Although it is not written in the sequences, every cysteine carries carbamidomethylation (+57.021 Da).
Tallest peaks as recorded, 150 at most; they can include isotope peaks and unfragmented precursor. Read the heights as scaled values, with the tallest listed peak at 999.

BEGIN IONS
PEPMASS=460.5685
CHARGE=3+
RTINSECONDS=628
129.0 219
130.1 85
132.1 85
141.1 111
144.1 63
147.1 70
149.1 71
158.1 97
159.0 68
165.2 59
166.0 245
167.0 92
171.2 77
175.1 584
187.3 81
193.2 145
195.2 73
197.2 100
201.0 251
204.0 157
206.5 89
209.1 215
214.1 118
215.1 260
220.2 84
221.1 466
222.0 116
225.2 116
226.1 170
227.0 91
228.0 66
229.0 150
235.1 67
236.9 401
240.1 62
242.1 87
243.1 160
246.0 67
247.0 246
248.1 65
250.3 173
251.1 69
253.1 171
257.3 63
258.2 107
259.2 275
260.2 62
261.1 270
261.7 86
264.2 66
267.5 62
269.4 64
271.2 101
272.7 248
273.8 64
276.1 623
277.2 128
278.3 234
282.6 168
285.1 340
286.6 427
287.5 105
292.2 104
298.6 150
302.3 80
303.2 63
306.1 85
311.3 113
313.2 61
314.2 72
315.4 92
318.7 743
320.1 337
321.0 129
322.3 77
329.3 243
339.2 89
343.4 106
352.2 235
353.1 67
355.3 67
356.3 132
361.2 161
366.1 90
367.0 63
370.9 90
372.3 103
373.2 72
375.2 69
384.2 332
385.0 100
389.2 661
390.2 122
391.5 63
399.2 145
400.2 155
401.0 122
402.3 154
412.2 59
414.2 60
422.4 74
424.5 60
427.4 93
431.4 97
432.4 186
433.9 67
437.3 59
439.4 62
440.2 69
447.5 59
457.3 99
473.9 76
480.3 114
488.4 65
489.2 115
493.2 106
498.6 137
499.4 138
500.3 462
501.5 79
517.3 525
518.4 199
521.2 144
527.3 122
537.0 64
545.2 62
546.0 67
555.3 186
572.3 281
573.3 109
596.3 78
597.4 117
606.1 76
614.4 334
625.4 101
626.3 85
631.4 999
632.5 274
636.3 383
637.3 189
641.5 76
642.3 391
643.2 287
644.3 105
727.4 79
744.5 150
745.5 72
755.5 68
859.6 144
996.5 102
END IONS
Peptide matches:
* M[+15.9949]HVHN[+0.9840]INQITR (99%)
Chemical formula: C57H94N20O18S
Explained intensity: 33%
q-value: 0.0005
Measured neutral mass: 1378.684 Da
Residues the ladder does not order: M1-H2
Fragment annotation:
* 175.1 = y1
* 276.1 = y2
* 389.2 = y3
* 517.3 = y4
* 631.4 = y5
* 744.5 = y6
* 859.6 = y7
* 996.5 = y8
* 285.1 = b2
* 384.2 = b3
* 521.2 = b4
* 636.3 = b5
* 318.7 = b5++
* 375.2 = b6++
* 432.4 = b7++
* 158.1 = y1-NH3
* 500.3 = y4-NH3
* 259.2 = y2-NH3 or y4++
* 385.0 = b3 M+1
* 390.2 = y3 M+1
* 501.5 = y4-NH3 M+1
* 518.4 = y4 M+1
* 632.5 = y5 M+1
* 637.3 = b5 M+1
* 745.5 = y6 M+1

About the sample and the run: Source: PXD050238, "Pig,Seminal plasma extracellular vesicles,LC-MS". Species sampled: Sus scrofa domesticus. Experimental condition: strain: Yorkshire; material: seminal plasma extracellular vesicles; extract: ultracentrifugation-isolated vesicles, urea lysis, FASP trypsin digest. Cleavage enzyme: trypsin. Spectra from Orbitrap Fusion, fragmentation method HCD. MS2 resolution: low (0.5 m/z tolerance).